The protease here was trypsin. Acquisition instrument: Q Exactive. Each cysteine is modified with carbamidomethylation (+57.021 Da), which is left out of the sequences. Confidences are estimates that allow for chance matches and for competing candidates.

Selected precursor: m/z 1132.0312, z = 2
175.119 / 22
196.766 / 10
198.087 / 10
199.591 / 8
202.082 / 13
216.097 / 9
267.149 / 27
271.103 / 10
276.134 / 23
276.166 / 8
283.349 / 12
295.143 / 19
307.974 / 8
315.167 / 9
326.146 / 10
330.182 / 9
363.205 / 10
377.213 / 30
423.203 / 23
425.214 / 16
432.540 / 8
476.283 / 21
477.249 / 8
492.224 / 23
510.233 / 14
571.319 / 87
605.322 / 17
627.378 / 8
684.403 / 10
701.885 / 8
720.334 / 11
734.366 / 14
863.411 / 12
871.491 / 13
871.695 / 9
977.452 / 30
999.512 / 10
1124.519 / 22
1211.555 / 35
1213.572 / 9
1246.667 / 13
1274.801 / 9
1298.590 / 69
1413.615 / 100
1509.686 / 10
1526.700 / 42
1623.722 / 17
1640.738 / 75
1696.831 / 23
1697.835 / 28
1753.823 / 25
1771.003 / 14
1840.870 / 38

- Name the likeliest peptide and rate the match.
  FFQSLNIDSSFNEEEVTTR [99%]

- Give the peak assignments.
  1413.615 is y12, 1640.738 is y14, 1298.590 is y11, 1526.700 is y13, 1840.870 is y16, 1211.555 is y10, 377.213 is y3, 977.452 is y8, 267.149 is a2, 1753.823 is y15, 276.134 is internal-FQ, 492.224 is b4-H2O, 423.203 is b3, 1124.519 is y9, 175.119 is y1, 476.283 is y4, 295.143 is b2, 605.322 is y5, 1623.722 is y14-NH3, 734.366 is y6, 510.233 is b4, 863.411 is y7, 720.334 is b6-NH3, 198.087 is internal-QS-H2O, 1509.686 is y13-NH3, 216.097 is internal-QS, 315.167 is internal-SLN, 276.166 is y2

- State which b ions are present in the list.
  b2, b3 and b4.